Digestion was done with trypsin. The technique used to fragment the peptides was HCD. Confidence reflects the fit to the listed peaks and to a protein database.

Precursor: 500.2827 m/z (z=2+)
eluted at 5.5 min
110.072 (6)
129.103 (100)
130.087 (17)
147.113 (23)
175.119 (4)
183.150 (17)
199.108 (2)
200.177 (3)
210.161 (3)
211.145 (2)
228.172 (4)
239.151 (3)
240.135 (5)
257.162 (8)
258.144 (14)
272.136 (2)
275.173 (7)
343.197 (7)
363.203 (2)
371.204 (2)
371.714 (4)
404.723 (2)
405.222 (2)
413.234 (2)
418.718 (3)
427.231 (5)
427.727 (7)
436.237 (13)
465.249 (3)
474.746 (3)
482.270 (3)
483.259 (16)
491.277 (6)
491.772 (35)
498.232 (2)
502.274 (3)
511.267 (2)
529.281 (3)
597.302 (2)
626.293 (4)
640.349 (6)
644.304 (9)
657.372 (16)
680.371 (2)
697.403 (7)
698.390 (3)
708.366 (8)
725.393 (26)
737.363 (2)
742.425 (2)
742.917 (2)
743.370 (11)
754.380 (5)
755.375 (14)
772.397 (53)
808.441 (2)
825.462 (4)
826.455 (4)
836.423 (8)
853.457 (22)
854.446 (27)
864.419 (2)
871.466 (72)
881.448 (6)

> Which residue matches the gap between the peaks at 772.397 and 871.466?
Delta = 99.069; match: valine (V) (residue mass 99.068).

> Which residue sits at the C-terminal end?
The residue is lysine (K).

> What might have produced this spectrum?
KVDRPEQK
Reliability: high, 99%

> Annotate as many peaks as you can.
147.113 [y1] | 275.173 [y2] | 657.372 [y5] | 772.397 [y6] | 871.466 [y7] | 436.237 [y7 2+] | 228.172 [b2] | 343.197 [b3] | 725.393 [b6] | 363.203 [b6 2+] | 853.457 [b7] | 427.231 [b7 2+] | 129.103 [y1-H2O] | 130.087 [y1-NH3] | 257.162 [y2-H2O] | 258.144 [y2-NH3] | 483.259 [y4-H2O] | 640.349 [y5-NH3] | 754.380 [y6-H2O] | 755.375 [y6-NH3] | 854.446 [y7-NH3] | 427.727 [y7-NH3 2+] | 210.161 [b2-H2O] | 211.145 [b2-NH3] | 482.270 [b4-NH3] | 708.366 [b6-NH3] | 836.423 [b7-NH3] | 418.718 [b7-NH3 2+] | 200.177 [a2] | 697.403 [a6] | 825.462 [a7] | 491.277 [precursor-H2O 2+] | 491.772 [precursor-NH3 2+] | 272.136 [int. DR] | 371.204 [int. VDR] | 498.232 [int. DRPE] | 511.267 [int. RPEQ]

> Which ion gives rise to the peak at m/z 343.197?
That peak, m/z 343.197, is b3: the first 3 residues (KVD), charge 1+.

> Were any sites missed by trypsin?
Missed after K1; count 1.

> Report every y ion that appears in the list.
y1, y2, y5, y6 and y7.

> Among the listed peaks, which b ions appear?
b2, b3, b6 and b7.